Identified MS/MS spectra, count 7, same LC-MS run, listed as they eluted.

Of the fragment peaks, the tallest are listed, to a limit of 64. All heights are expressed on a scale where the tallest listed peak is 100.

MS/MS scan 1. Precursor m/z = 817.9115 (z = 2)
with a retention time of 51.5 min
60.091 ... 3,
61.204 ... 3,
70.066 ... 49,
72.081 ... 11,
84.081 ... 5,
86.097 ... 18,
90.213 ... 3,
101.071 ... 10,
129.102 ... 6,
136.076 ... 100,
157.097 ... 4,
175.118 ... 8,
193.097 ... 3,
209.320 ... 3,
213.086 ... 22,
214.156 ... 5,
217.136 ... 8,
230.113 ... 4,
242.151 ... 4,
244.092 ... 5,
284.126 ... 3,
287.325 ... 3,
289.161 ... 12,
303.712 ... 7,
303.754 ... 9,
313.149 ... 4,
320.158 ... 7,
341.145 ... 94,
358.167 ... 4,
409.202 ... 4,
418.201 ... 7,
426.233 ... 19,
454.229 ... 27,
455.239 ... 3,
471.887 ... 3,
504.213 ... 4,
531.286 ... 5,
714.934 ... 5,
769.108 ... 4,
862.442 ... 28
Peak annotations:
175.118: y1+ +R
289.161: y2+ +N
418.201: y3+ +E
531.286: y4+ +L
862.442: y7+ +PAY
157.097: b2+ +VG
320.158: b3+ +Y
129.102: a2+
213.086: int(PD)
244.092: int(DQ)
341.145: int(PDQ)
454.229: int(PDQI)
70.066: imm P
72.081: imm V
86.097: imm L/I
101.071: imm Q
136.076: imm Y
Best match: VGYPDQIPAYLENR [99%]
Protein: Neutral endopeptidase O (FTRO_0070370, A0A3F3H2L5)
Residues: 378-391
Organism: Fructobacillus tropaeoli
Observed mass: 1633.808 Da

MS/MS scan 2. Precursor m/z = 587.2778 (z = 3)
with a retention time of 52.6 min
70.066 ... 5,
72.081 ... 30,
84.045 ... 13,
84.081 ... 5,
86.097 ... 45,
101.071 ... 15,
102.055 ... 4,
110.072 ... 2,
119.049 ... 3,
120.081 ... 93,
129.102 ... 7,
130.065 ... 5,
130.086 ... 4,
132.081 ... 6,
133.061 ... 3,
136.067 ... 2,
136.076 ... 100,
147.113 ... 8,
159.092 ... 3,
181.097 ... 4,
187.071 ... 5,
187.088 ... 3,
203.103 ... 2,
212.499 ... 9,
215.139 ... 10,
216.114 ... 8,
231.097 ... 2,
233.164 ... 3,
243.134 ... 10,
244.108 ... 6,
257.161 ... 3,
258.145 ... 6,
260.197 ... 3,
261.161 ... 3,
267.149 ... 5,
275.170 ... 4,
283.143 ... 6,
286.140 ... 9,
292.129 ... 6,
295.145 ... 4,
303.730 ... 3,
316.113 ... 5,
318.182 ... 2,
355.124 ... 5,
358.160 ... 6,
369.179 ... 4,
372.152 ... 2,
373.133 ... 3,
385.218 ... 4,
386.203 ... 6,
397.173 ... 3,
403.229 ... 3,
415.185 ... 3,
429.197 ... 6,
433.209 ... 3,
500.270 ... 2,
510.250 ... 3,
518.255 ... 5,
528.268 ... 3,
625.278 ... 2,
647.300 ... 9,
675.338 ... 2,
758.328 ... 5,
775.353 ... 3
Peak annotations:
147.113: y1+ +K
275.170: y2+ +Q
403.229: y3+ +Q
518.255: y4+ +D
647.300: y5+ +E
775.353: y6+ +Q
243.134: b2+ +LE
358.160: b3+ +D
429.197: b4+ +A
528.268: b5+ +V
675.338: b6+ +F
129.102: y1-H2O+
130.086: y1-NH3+
257.161: y2-H2O+
258.145: y2-NH3+
385.218: y3-H2O+
386.203: y3-NH3+
758.328: y6-NH3+
510.250: b5-H2O+
215.139: a2+
500.270: a5+
187.071: int(DA)
267.149: int(FF-CO)
286.140: int(DAV)
292.129: int(YQ)
295.145: int(FF)
316.113: int(EDA)
318.182: int(AVF)
355.124: int(QED-H2O)
372.152: int(DQQ)
373.133: int(QED)
415.185: int(EDAV)
433.209: int(DAVF)
72.081: imm V
84.045: imm E-H2O
84.081: imm K-NH3
86.097: imm L/I
101.071: imm Q
102.055: imm E
120.081: imm F
136.076: imm Y
Best match: LEDAVFFYQEDQQK [99%]
Protein: Glycine--tRNA ligase beta subunit (glyS, A0ABM9MSU6)
Residues: 324-337
Organism: Fructobacillus tropaeoli
Observed mass: 1758.812 Da

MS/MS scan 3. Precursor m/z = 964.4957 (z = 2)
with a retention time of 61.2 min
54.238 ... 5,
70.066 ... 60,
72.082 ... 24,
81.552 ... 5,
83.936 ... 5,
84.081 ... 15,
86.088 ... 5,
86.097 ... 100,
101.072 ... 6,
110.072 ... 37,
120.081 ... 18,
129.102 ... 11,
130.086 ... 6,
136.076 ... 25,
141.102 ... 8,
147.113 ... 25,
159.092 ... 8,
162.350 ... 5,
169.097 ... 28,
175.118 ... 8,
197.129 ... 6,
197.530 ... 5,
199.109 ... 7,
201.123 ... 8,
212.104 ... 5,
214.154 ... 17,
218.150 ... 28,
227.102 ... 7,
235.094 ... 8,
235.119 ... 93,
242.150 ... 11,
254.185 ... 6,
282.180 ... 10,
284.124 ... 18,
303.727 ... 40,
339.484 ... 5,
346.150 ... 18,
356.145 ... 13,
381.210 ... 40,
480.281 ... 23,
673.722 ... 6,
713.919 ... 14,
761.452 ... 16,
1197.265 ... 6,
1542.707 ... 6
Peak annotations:
147.113: y1+ +K
218.150: y2+ +A
381.210: y3+ +Y
480.281: y4+ +V
761.452: y7+ +PAI
235.119: b2+ +HP
129.102: y1-H2O+
130.086: y1-NH3+
201.123: y2-NH3+
346.150: b3-H2O+
141.102: int(PA-CO)
169.097: int(PA)
199.109: int(PE-CO)
227.102: int(PE)
282.180: int(PAI)
284.124: int(DPA)
356.145: int(PEE)
70.066: imm P
72.082: imm V
84.081: imm K-NH3
86.097: imm L/I
110.072: imm H
120.081: imm F
136.076: imm Y
Best match: HPEEIDALFDPAIVYAK [90%]
Observed mass: 1926.977 Da

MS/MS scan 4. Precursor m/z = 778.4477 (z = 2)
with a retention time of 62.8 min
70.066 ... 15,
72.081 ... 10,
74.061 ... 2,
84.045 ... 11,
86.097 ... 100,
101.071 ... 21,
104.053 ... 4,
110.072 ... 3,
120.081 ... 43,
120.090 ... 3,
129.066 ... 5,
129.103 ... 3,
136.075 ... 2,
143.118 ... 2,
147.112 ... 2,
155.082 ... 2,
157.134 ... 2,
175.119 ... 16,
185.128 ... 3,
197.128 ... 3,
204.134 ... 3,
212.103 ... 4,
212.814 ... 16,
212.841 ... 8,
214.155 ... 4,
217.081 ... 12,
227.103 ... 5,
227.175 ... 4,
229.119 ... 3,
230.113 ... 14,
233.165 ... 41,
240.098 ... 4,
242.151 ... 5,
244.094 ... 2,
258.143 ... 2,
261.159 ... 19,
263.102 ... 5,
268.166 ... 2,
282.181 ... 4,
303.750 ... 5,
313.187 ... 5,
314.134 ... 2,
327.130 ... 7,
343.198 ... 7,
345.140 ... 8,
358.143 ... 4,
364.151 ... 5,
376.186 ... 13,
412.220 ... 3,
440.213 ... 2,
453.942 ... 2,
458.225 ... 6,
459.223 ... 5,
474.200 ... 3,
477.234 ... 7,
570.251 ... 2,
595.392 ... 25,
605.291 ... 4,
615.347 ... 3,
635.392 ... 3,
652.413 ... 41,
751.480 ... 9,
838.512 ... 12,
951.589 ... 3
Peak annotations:
175.119: y1+ +R
595.392: y5+
652.413: y6+ +G
751.480: y7+ +V
838.512: y8+ +S
951.589: y9+ +L
261.159: b2+ +LF
376.186: b3+ +D
477.234: b4+ +T
605.291: b5+ +Q
635.392: y6-NH3+
459.223: b4-H2O+
233.165: a2+
155.082: int(GP)
212.103: int(TQ-H2O)
214.155: int(QL-CO)
217.081: int(DT)
227.175: int(LI)
230.113: int(TQ)
242.151: int(QL)
263.102: int(FD)
327.130: int(DTQ-H2O)
343.198: int(TQL)
345.140: int(DTQ)
364.151: int(FDT)
458.225: int(DTQL)
70.066: imm P
72.081: imm V
74.061: imm T
84.045: imm Q-NH3
86.097: imm L/I
101.071: imm Q
120.081: imm F
Best match: LFDTQLSVGPPLIR [99%]
Observed mass: 1554.881 Da

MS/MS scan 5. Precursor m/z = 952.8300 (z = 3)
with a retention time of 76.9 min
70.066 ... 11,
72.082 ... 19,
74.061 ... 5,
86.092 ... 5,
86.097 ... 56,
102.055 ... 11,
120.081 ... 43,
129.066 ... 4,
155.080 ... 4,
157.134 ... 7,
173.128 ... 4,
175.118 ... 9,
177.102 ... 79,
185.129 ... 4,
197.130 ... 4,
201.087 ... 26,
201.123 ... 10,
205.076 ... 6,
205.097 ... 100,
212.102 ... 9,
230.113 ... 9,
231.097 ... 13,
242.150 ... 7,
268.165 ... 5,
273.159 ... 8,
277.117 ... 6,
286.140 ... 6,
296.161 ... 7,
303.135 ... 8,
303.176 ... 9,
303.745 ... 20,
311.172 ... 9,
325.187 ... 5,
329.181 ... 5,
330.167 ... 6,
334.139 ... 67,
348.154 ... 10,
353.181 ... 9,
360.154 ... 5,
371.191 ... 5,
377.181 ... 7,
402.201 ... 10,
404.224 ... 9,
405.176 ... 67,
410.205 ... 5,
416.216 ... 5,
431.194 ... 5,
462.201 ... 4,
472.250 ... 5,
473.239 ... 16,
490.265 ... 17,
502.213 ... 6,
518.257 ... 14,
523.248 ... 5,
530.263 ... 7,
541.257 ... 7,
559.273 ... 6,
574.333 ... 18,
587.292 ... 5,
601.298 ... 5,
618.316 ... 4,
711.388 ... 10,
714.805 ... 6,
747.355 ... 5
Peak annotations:
175.118: y1+ +R
303.176: y3+ +GA
404.224: y4+ +T
574.333: y6+ +GL
711.388: y7+ +H
205.097: b2+ +GF
334.139: b3+ +E
405.176: b4+ +A
518.257: b5+ +L
747.355: b8+ +GAT
177.102: a2+
377.181: a4+
490.265: a5+
129.066: int(GA)
157.134: int(AL-CO)
173.128: int(TV-CO)
185.129: int(AL)
201.087: int(EA)
201.123: int(TV)
212.102: int(GAT-H2O)
230.113: int(GAT)
231.097: int(TE)
242.150: int(ALG)
277.117: int(FE)
286.140: int(EVG)
329.181: int(GATV)
330.167: int(VTE)
348.154: int(FEA)
371.191: int(EALG)
72.082: imm V
74.061: imm T
86.097: imm L/I
102.055: imm E
120.081: imm F
Best match: GFEALGATVTEVGDIITLDATAHGLTGAR [90%]
Protein: UDP-N-acetylglucosamine 1-carboxyvinyltransferase (murA, A0A3F3H0B8)
Residues: 129-157
Organism: Fructobacillus tropaeoli
Observed mass: 2855.468 Da

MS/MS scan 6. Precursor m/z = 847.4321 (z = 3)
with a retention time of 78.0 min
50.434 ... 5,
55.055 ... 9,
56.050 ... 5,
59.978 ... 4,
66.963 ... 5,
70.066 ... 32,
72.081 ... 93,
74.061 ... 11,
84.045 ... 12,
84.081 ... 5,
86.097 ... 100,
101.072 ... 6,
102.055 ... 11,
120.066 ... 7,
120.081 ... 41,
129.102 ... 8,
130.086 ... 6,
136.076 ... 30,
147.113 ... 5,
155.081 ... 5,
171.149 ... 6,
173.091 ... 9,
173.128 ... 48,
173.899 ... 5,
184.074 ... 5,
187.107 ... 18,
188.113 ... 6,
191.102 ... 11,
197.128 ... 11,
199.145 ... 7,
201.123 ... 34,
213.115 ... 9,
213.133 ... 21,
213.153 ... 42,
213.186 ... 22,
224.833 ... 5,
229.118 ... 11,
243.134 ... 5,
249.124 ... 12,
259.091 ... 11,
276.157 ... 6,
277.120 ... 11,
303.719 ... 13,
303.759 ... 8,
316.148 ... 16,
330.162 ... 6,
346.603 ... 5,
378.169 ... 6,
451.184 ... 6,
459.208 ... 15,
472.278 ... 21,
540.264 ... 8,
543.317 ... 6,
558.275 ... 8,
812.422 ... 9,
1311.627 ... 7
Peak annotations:
147.113: y1+ +K
74.061: y1++
276.157: y2+ +E
188.113: y3++ +V
472.278: y4+ +P
543.317: y5+ +A
812.422: y8+ +PGD
201.123: b2+ +SL
330.162: b3+ +E
459.208: b4+ +E
558.275: b5+ +V
129.102: y1-H2O+
130.086: y1-NH3+
540.264: b5-H2O+
173.128: a2+
155.081: int(PG)
171.149: int(VV-CO)
197.128: int(PV)
199.145: int(VV)
229.118: int(EV)
243.134: int(LE)
70.066: imm P
72.081: imm V
84.045: imm E-H2O
84.081: imm K-NH3
86.097: imm L/I
102.055: imm E
120.081: imm F
136.076: imm Y
Best match: SLEEVIYFASYVVVEPGDAPVEK [90%]
Protein: DNA-directed RNA polymerase subunit beta' (rpoC, A0A3F3H2A3)
Residues: 125-147
Organism: Fructobacillus tropaeoli
Observed mass: 2539.274 Da

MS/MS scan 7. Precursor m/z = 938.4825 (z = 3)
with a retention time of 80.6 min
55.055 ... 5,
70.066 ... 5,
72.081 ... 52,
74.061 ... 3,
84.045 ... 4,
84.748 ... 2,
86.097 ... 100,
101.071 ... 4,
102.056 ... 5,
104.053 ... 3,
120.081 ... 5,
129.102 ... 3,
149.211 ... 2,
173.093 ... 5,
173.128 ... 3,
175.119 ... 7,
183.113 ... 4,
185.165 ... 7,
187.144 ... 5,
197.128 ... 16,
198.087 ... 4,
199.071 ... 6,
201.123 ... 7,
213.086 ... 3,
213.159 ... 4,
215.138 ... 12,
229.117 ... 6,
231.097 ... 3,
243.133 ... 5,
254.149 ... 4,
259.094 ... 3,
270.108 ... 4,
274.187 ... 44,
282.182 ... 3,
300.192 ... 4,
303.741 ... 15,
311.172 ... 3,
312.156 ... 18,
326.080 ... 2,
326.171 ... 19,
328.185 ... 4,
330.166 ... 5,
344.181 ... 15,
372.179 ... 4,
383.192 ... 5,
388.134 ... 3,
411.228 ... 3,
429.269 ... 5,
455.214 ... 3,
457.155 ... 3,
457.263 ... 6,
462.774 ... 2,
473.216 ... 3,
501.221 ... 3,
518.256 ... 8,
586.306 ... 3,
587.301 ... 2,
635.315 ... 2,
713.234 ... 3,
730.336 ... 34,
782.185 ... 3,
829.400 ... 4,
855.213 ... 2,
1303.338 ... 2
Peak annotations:
175.119: y1+ +R
274.187: y2+ +V
518.256: y4+ +ED
730.336: y6+ +PD
829.400: y7+ +V
215.138: b2+ +LT
344.181: b3+ +E
457.263: b4+ +I
586.306: b5+ +E
197.128: b2-H2O+
326.171: b3-H2O+
187.144: a2+
429.269: a4+
173.093: int(TA)
173.128: int(SL-CO)
183.113: int(SL-H2O)
185.165: int(LV-CO)
201.123: int(SL)
213.086: int(PD)
213.159: int(LV)
229.117: int(ID)
231.097: int(TE)
243.133: int(EI)
259.094: int(EE)
282.182: int(SLV-H2O)
300.192: int(SLV)
312.156: int(VPD)
328.185: int(VID)
330.166: int(IDT)
372.179: int(EIE)
388.134: int(EEE)
457.155: int(PDED)
501.221: int(EIEE)
70.066: imm P
72.081: imm V
74.061: imm T
84.045: imm E-H2O
86.097: imm L/I
101.071: imm Q
102.056: imm E
Best match: LTEIEEEIQSLVIDTAVTVPDEDVR [90%]
Protein: DNA topoisomerase 4 subunit A (parC, A0ABN9YJ13)
Residues: 480-504
Organism: Fructobacillus tropaeoli
Observed mass: 2812.426 Da

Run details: The sample analysed here came from Fructobacillus tropaeoli. The study examines how the lactic acid bacterium Fructobacillus tropaeoli CRL 2034 makes selenoproteins. Cells were grown with 0 or 5 ppm selenium, and their cell-free extracts were separated by size-exclusion chromatography with selenium detection by ICP-MS. The main selenium peak was then digested and analysed by shotgun proteomics. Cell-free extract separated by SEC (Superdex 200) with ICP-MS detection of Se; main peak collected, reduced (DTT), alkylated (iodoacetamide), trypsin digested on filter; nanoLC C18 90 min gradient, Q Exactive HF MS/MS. Conditions of this sample: strain: CRL 2034; material: cell-free extract; medium: MRSf; time: 24 h growth; extract: size-exclusion chromatography selenium peak fraction, trypsin digest. The enzyme used for digestion was trypsin. For these measurements the instrument was Q Exactive HF and fragmentation was done by HCD.